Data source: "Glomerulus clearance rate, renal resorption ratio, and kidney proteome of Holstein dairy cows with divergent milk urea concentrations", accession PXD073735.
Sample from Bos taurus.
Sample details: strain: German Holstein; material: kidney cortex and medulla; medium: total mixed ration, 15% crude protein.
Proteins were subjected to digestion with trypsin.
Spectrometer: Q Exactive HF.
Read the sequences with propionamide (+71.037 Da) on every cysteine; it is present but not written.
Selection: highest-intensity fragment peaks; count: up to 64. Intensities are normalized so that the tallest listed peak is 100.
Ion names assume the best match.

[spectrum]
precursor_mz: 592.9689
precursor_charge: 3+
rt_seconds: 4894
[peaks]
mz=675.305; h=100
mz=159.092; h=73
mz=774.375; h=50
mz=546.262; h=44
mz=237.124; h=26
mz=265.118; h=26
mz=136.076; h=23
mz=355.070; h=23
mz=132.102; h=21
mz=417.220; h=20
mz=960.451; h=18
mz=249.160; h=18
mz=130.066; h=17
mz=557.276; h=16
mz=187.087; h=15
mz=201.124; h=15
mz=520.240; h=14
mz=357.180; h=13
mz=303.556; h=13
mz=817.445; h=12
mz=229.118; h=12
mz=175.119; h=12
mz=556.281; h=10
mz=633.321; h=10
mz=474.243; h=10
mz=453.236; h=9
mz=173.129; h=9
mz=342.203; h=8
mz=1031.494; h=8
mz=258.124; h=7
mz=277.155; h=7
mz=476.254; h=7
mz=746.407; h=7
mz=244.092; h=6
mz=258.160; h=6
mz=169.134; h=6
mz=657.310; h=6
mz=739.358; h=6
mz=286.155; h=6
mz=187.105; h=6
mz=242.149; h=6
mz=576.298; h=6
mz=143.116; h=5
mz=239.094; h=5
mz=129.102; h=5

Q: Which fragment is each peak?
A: 175.119 [y1 +R], 417.220 [y3 +NQ], 546.262 [y4 +E], 675.305 [y5 +E], 774.375 [y6 +V], 960.451 [y7 +W], 1031.494 [y8 +A], 277.155 [b2 +YL], 520.240 [b4 +QD], 633.321 [b5 +L], 746.407 [b6 +L], 817.445 [b7 +A], 265.118 [y4-NH3 2+], 249.160 [a2], 201.124 [internal DL-CO], 229.118 [internal DL], 242.149 [internal LQ], 244.092 [internal QD], 258.124 [internal AW], 258.160 [internal WV-CO], 286.155 [internal WV], 342.203 [internal DLL], 357.180 [internal LQD], 136.076 [Y immonium], 159.092 [W immonium]

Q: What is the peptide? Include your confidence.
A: YLQDLLAWVEENQR - 0.99

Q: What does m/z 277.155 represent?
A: The peak at m/z 277.155 is b2: the first 2 residues (YL), charge 1+.

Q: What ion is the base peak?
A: At m/z 675.305: y5, corresponding to the last 5 residues (EENQR), charge 1+.

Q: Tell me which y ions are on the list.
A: y1, y3, y4, y5, y6, y7 and y8.

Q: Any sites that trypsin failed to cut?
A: There are none.